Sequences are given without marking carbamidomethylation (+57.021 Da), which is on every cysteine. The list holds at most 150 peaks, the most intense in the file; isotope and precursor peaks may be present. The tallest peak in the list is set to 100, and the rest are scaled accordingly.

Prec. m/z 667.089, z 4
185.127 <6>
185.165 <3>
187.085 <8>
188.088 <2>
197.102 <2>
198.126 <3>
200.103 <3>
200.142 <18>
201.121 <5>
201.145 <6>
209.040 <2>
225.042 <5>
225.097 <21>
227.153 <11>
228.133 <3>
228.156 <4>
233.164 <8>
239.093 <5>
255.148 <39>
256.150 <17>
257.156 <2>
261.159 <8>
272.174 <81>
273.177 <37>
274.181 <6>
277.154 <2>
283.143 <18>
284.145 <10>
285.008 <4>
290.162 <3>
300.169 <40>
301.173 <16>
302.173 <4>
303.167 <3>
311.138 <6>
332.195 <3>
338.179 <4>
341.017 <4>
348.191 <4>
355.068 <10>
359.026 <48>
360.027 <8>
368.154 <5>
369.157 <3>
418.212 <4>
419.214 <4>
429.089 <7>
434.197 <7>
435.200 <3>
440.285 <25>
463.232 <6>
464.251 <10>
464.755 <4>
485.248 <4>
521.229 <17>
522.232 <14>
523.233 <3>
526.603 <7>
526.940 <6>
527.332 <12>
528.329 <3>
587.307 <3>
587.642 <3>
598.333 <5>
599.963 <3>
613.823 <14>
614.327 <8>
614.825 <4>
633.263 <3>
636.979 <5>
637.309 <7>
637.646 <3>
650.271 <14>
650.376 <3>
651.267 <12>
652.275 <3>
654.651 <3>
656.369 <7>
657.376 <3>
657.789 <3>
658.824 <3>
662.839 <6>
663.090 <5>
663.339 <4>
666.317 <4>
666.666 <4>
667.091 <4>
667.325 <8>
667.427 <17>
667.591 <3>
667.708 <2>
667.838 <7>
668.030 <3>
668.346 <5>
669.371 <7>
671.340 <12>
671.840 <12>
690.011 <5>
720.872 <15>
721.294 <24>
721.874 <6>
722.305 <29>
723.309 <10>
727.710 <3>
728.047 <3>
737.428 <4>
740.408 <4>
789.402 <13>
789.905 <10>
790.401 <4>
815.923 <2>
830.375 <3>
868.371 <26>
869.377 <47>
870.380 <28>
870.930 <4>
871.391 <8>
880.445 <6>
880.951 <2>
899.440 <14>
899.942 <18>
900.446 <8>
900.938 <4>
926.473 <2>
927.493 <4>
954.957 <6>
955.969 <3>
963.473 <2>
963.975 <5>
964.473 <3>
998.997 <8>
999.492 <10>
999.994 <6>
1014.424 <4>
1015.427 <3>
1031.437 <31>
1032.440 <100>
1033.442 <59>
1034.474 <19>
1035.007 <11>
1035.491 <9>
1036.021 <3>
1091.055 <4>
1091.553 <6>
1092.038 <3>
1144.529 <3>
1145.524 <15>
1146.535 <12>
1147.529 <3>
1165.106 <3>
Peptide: HSLFLAAQGYHVDAIDRDEPALAR, near certain, 99%
Modifications: none
Molecular formula: C118H181N35O36
Matched intensity: 22%
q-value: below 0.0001
Source protein: 7,8-dihydroneopterin aldolase (NITMOv2_1436, A0A0K2GA86)
Residues: 157-180
Measured neutral mass: 2664.327 Da
Residues whose order the peaks leave open: H1-S2, A14-D16, R17-D18, P20-R24
Assigned peaks: 225.10 (b2); 899.94 (y16^2+ 13C); 720.87 (y13^2+); 1145.52 (b21-17^2+); 899.44 (y16^2+); 613.82 (y11^2+); 789.40 (y14^2+); 527.33 (y5); 671.84 (y12^2+ 13C); 671.34 (y12^2+); 464.25 (y8^2+); 999.49 (y18^2+ 13C); 789.91 (y14^2+ 13C); 614.33 (y11^2+ 13C); 999.00 (y18^2+); 900.45 (y16^2+ 13C2); 656.37 (y6); 669.37 (b6); 526.60 (y14^3+); 526.94 (y14^3+ 13C); 954.96 (y17-17^2+); 1091.55 (y20^2+ 13C); 999.99 (y18^2+ 13C2); 662.84 (b12^2+); 690.01 (y19^3+); 598.33 (b5); 963.98 (y17^2+ 13C); 485.25 (b4); 870.93 (y15^2+); 663.34 (b12^2+ 13C); 740.41 (b7); 614.83 (y11^2+ 13C2); 667.09 (prec^4+); 790.40 (y14^2+ 13C2); 338.18 (b3); 927.49 (y8); 464.76 (y8^2+ 13C); 1091.06 (y20^2+); 727.71 (y20^3+); 599.96 (y16^3+); 657.38 (y6 13C); 964.47 (y17^2+ 13C2); 728.05 (y20^3+ 13C); 963.47 (y17^2+); 197.10 (a2)
Likely co-fragmented peptide: WLYFAESGSDR (2+, m/z 665.80): 300.17 (b2); 434.20 (y4); 463.23 (b3); 521.23 (y5); 650.27 (y6); 868.37 (y8); 1031.44 (y9)

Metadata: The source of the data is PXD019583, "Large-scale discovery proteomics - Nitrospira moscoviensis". The sample derives from Nitrospira moscoviensis. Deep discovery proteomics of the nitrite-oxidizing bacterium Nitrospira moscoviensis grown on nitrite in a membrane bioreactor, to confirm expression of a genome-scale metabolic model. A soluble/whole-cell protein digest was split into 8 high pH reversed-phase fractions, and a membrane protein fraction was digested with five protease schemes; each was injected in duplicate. Recorded for this sample: run type: fraction series; strain: M-1; genome: NZ_CP011801.1; material: cells; medium: NOB mineral salts medium with nitrite; setting: membrane bioreactor, steady state; extract: soluble protein fraction, high pH reversed-phase fractionated; fraction: high pH fraction 6. Proteins were subjected to digestion with trypsin. MS used: Q Exactive.